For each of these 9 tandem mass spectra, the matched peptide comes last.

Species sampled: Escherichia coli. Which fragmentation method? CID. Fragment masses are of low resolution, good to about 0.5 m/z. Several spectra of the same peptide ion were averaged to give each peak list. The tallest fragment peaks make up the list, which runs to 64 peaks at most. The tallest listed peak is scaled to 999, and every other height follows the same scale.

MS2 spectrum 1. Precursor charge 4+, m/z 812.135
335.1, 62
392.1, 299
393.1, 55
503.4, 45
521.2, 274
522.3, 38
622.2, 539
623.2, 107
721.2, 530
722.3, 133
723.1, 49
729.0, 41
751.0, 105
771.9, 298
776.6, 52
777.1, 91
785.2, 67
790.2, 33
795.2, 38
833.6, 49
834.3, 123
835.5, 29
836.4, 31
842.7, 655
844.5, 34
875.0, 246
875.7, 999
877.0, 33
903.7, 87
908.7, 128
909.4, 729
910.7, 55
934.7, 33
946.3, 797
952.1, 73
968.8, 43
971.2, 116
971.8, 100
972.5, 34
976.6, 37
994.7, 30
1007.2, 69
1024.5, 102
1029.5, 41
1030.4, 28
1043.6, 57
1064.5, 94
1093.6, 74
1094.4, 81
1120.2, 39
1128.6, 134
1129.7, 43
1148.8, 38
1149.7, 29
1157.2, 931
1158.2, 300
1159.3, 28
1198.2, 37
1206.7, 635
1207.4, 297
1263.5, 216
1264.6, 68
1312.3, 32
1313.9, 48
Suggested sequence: AGVPVQDM[Oxidation]EM[Oxidation]WQFHPTGIAGAGVLVTEGC[Carbamidomethyl]R [90%]
Formula: C140H217N39O44S3 | Monoisotopic mass: 3244.5104 Da | Explained intensity: 39% | Backbone bonds with an ion: 9 of 29 | Order not fixed by the main ion series: A1-A19, G20-A21, C29-R30
What each peak is: 335.1 y(2)+, 392.1 y(3)+, 521.2 y(4)+, 622.2 y(5)+, 721.2 y(6)+, 834.3 y(7)+, 1064.5 b(19)++, 1128.6 b(21)++, 1157.2 b(22)++, 1206.7 b(23)++, 1263.5 b(24)++, 393.1 y(3)+ isotope, 522.3 y(4)+ isotope, 623.2 y(5)+ isotope, 722.3 y(6)+ isotope

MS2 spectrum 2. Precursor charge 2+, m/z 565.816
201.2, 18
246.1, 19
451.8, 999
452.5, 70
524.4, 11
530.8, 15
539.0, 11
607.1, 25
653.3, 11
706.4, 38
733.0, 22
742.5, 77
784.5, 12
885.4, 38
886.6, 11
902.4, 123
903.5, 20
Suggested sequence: DIPVVM[Oxidation]LTAR [99%]
Formula: C49H87N13O15S | Monoisotopic mass: 1129.6165 Da | Explained intensity: 81% | Backbone bonds with an ion: 4 of 9 | Order not fixed by the main ion series: D1-I2, P3-V4, M6-T8, A9-R10
What each peak is: 246.1 y(2)+, 607.1 y(5)+, 706.4 y(6)+, 902.4 y(8)+, 451.8 y(8)++, 653.3 b(6)-H2O+, 903.5 y(8)+ isotope

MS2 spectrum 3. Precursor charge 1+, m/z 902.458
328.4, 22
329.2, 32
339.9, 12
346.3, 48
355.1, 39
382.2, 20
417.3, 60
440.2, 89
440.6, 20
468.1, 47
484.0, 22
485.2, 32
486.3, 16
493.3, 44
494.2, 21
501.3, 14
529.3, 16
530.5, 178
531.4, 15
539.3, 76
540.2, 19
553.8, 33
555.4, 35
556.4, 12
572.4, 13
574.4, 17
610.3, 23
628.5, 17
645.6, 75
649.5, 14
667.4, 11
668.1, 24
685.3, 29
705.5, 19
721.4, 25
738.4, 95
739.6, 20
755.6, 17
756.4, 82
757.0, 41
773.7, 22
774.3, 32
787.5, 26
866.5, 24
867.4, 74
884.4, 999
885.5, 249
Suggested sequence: EQDIAQAK [99%]
Formula: C37H63N11O15 | Monoisotopic mass: 901.4505 Da | Explained intensity: 48% | Backbone bonds with an ion: 2 of 7 | Order not fixed by the main ion series: E1-D3, I4-A7
What each peak is: 530.5 y(5)+, 756.4 b(7)+, 738.4 b(7)-H2O+, 884.4 precursor-H2O+, 531.4 y(5)+ isotope, 739.6 b(7)-H2O+ isotope

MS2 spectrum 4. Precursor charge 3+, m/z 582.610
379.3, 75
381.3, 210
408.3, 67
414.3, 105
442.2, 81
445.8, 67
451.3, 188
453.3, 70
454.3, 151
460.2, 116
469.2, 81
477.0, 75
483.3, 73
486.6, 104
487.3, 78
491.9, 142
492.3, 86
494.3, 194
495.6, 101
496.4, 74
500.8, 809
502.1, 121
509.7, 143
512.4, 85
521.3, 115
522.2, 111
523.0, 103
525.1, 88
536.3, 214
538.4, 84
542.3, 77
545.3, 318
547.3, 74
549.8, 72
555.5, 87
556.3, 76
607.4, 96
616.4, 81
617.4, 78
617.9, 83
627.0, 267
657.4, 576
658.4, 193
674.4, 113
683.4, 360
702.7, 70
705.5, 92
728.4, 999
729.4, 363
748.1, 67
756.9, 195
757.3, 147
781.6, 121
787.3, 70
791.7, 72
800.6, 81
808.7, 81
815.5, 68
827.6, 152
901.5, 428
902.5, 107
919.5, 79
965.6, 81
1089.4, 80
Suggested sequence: C[Carbamidomethyl]GGNLGTDGSVAYLFSK [90%]
Formula: C75H116N20O26S | Monoisotopic mass: 1744.8090 Da | Explained intensity: 61% | Backbone bonds with an ion: 8 of 16 | Order not fixed by the main ion series: C1-D8, G9-S10
What each peak is: 381.3 y(3)+, 494.3 y(4)+, 657.4 y(5)+, 728.4 y(6)+, 827.6 y(7)+, 414.3 y(7)++, 486.6 y(9)++, 919.5 b(10)+, 460.2 b(10)++, 509.7 b(11)++, 1089.4 b(12)+, 545.3 b(12)++, 627.0 b(13)++, 683.4 b(14)++, 756.9 b(15)++, 800.6 b(16)++, 542.3 b(6)-NH3+, 379.3 b(8)-H2O++, 451.3 b(10)-H2O++, 500.8 b(11)-H2O++, 536.3 b(12)-H2O++, 617.9 b(13)-H2O++, 674.4 b(14)-H2O++, 658.4 y(5)+ isotope, 729.4 y(6)+ isotope

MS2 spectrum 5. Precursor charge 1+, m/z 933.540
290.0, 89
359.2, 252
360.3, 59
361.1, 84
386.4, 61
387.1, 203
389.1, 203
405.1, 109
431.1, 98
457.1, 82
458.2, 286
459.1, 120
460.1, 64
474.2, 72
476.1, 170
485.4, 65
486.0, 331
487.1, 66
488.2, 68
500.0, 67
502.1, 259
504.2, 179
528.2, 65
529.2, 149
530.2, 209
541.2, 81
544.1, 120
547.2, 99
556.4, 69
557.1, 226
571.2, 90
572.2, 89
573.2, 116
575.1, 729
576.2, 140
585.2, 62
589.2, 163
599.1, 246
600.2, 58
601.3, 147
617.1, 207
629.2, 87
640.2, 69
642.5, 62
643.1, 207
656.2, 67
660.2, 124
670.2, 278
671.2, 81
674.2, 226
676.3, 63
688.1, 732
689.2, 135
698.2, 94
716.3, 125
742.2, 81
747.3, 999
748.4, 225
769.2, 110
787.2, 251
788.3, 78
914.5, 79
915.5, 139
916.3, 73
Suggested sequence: ADAFAVIVK [99%]
Formula: C44H72N10O12 | Monoisotopic mass: 932.5331 Da | Explained intensity: 53% | Backbone bonds with an ion: 7 of 8 | Order not fixed by the main ion series: A1-D2
What each peak is: 359.2 y(3)+, 458.2 y(4)+, 529.2 y(5)+, 676.3 y(6)+, 747.3 y(7)+, 405.1 b(4)+, 476.1 b(5)+, 575.1 b(6)+, 688.1 b(7)+, 787.2 b(8)+, 387.1 b(4)-H2O+, 557.1 b(6)-H2O+, 670.2 b(7)-H2O+, 769.2 b(8)-H2O+, 660.2 a(7)+, 360.3 y(3)+ isotope, 459.1 y(4)+ isotope, 576.2 b(6)+ isotope, 671.2 b(7)-H2O+ isotope, 689.2 b(7)+ isotope, 748.4 y(7)+ isotope, 788.3 b(8)+ isotope

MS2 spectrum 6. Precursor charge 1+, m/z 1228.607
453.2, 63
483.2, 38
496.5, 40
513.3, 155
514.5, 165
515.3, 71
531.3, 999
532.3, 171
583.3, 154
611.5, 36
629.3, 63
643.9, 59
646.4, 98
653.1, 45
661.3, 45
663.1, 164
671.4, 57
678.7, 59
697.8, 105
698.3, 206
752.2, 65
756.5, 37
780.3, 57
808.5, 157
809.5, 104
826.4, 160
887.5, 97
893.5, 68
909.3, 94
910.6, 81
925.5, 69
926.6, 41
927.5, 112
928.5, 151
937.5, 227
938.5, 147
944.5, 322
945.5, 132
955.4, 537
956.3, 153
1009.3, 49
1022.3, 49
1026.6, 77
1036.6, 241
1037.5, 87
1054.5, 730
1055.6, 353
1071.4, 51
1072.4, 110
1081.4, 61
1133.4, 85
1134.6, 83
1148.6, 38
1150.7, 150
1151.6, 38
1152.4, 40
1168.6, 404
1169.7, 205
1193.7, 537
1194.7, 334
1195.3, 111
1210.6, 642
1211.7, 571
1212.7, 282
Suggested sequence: FHGLQDQEVR [99%]
Formula: C53H81N17O17 | Monoisotopic mass: 1227.5996 Da | Explained intensity: 49% | Backbone bonds with an ion: 7 of 9 | Order not fixed by the main ion series: F1-H2, L4-Q5
What each peak is: 531.3 y(4)+, 646.4 y(5)+, 887.5 y(7)+, 944.5 y(8)+, 583.3 b(5)+, 698.3 b(6)+, 826.4 b(7)+, 955.4 b(8)+, 1054.5 b(9)+, 513.3 y(4)-H2O+, 937.5 b(8)-H2O+, 927.5 y(8)-NH3+ or a(8)+, 1210.6 precursor-H2O+, 532.3 y(4)+ isotope, 938.5 b(8)-H2O+ isotope, 945.5 y(8)+ isotope, 956.3 b(8)+ isotope, 1055.6 b(9)+ isotope

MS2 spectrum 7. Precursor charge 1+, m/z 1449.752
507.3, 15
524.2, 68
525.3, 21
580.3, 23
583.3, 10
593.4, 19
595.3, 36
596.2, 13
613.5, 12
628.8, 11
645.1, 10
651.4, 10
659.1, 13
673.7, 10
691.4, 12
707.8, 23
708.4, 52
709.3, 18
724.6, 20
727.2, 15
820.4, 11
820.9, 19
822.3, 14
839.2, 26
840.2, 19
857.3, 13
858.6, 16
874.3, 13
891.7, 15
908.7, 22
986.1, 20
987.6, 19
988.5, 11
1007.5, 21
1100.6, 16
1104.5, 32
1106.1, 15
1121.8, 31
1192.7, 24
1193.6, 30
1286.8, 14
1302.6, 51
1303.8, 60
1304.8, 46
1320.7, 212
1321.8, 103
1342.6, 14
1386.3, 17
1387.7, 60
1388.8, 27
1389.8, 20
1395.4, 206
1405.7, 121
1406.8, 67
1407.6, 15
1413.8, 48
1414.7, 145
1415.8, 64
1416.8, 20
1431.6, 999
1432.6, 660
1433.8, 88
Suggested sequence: EQANVALMFLTGR [99%]
Formula: C63H104N18O19S | Monoisotopic mass: 1448.7446 Da | Explained intensity: 38% | Backbone bonds with an ion: 2 of 12 | Order not fixed by the main ion series: A3-R13
What each peak is: 1192.7 y(11)+, 1320.7 y(12)+, 595.3 b(6)-H2O+, 708.4 b(7)-H2O+, 1431.6 precursor-H2O+, 596.2 b(6)-H2O+ isotope, 709.3 b(7)-H2O+ isotope, 1321.8 y(12)+ isotope

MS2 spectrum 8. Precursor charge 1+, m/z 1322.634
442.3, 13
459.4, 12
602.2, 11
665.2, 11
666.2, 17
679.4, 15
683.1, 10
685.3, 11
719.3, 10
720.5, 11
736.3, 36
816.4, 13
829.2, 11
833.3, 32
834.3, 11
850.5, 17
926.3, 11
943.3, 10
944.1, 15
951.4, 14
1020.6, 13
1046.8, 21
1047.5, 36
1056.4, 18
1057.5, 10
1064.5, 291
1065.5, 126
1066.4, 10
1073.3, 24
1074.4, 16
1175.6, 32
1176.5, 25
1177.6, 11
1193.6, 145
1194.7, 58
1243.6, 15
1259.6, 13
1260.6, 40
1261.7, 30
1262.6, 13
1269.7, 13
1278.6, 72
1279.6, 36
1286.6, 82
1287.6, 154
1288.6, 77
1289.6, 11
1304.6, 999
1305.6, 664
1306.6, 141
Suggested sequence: EELTNGGYNIGR [99%]
Formula: C55H87N17O21 | Monoisotopic mass: 1321.6262 Da | Explained intensity: 47% | Backbone bonds with an ion: 3 of 11 | Order not fixed by the main ion series: L3-N5, G6-R12
What each peak is: 736.3 y(7)+, 1064.5 y(10)+, 1193.6 y(11)+, 1304.6 precursor-H2O+, 1065.5 y(10)+ isotope, 1194.7 y(11)+ isotope

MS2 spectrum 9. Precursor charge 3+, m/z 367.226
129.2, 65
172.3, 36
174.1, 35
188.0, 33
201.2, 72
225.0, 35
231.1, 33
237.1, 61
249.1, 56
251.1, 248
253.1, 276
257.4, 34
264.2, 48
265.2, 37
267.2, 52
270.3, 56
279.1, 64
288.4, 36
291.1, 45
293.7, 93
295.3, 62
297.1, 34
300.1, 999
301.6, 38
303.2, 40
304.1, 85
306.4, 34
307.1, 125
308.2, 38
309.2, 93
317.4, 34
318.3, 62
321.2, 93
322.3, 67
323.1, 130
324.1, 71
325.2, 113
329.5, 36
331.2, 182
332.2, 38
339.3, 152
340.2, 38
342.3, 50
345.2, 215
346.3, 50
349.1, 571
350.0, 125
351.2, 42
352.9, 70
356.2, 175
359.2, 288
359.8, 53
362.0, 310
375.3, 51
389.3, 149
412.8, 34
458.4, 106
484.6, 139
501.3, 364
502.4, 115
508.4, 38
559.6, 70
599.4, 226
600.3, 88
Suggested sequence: AFLGLPVGGIR [99%]
Formula: C52H86N14O12 | Monoisotopic mass: 1098.6550 Da | Explained intensity: 35% | Backbone bonds with an ion: 3 of 10 | Order not fixed by the main ion series: A1-G4, L5-P6, V7-G8, G9-R11
What each peak is: 345.2 y(3)+, 501.3 y(5)+, 251.1 y(5)++, 356.2 y(7)++, 389.3 b(4)+, 599.4 b(6)+, 304.1 a(3)+, 300.1 y(6)++ or b(6)++, 600.3 b(6)+ isotope